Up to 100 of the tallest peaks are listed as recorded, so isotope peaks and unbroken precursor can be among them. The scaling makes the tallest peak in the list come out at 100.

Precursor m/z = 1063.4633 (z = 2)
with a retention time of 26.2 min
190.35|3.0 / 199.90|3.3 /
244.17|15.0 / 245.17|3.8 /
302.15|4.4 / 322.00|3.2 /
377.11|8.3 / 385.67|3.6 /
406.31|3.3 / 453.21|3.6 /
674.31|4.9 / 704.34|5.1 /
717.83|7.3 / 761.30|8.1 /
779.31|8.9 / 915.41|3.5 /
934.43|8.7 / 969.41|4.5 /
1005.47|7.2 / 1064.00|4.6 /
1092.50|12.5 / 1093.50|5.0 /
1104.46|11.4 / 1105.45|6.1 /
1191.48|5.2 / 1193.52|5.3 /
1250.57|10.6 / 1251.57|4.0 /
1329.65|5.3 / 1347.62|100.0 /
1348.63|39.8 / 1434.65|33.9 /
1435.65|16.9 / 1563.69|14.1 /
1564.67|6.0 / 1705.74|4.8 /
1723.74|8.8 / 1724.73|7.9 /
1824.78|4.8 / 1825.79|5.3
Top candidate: GIMTC(cam)ESPGTSATEC(cam)GSGVPK
Chance of being right: 0.99
Share of listed intensity explained: 83%
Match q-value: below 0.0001
Protein: Bacterial extracellular solute-binding protein (FEAC_09250, A0A0D8FVB3)
Protein's organism: Ferrimicrobium acidiphilum
Observed mass: 2124.912 Da
Cleavage: one end was not made by the enzyme
Fragment annotation: 244.17 [y2], 704.34 [y7], 934.43 [y9], 1005.47 [y10], 1092.50 [y11], 1250.57 [y13], 1347.62 [y14], 674.31 [y14++], 1434.65 [y15], 717.83 [y15++], 1563.69 [y16], 1723.74 [y17], 1824.78 [y18], 302.15 [b3], 779.31 [b7], 1705.74 [y17-H2O], 969.41 [y19-H2O++], 761.30 [b7-H2O], 377.11 [int C(cam)ES], 1093.50 [y11 iso1], 1251.57 [y13 iso1], 1348.63 [y14 iso1], 1435.65 [y15 iso1], 1724.73 [y17 iso1], 1825.79 [y18 iso1]

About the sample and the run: The sample was prepared from Ferrimicrobium acidiphilum DSM 19497. Conditions of this sample: strain: DSM 19497; material: cells. The peptides result from digestion with trypsin. Acquired on Orbitrap Fusion with HCD.